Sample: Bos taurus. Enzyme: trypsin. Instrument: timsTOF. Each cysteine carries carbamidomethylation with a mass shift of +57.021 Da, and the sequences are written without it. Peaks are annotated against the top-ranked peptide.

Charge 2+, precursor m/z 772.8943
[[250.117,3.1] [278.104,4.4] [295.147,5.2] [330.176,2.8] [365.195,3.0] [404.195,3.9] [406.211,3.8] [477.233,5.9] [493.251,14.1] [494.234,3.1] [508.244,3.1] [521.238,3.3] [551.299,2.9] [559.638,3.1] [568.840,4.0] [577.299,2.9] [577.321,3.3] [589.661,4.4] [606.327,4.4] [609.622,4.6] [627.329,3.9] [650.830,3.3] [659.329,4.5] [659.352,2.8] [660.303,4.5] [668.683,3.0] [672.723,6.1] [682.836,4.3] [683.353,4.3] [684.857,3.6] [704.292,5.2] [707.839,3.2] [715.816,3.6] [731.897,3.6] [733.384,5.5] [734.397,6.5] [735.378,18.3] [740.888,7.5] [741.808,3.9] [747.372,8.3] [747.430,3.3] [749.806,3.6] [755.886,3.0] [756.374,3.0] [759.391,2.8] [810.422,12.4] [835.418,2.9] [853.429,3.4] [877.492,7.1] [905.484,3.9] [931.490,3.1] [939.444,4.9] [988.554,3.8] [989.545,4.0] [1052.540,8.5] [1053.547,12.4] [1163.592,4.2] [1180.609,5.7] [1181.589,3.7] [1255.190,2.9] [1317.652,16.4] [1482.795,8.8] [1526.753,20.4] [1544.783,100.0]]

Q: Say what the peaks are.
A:
365.195  b3
404.195  y3-H2O
493.251  b4
606.327  b5
650.830  y11-NH3²⁺
659.329  y11²⁺
707.839  y12-NH3²⁺
735.378  b6
810.422  y7
877.492  a8
905.484  b8
939.444  y8
1052.540  y9
1163.592  y10-NH3
1180.609  y10
1317.652  y11
1544.783  precursor

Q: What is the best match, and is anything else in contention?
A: LNHQLEGLAFQM(ox)K (confidence 99%)

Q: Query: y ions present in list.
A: y7, y8, y9, y10 and y11.

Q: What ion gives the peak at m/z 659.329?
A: At m/z 659.329 the ion is y11²⁺, which denotes the last 11 residues (HQLEGLAFQMK), charge 2+.

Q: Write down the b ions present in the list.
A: b3, b4, b5, b6 and b8.

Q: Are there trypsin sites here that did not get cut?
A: No missed cleavages.